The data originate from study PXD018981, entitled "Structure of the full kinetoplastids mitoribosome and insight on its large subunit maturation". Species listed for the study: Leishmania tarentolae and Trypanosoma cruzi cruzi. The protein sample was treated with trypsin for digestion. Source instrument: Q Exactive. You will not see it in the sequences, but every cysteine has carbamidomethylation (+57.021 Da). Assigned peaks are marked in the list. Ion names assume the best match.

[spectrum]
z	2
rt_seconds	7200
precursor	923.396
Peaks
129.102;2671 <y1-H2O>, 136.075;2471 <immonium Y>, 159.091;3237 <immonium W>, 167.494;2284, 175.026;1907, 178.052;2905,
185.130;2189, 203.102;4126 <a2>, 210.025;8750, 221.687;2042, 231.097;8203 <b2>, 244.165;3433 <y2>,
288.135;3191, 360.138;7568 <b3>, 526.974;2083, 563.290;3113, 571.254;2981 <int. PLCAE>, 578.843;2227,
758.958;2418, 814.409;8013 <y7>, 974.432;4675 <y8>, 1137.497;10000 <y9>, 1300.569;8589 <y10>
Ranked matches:
1. TEEWYYCPLCAEPK (0.99)
Mods: only the fixed ones | Calculated mass: 1844.7750 Da | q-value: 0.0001 | Stretches of unproven order: T1-E2, P8-E12, P13-K14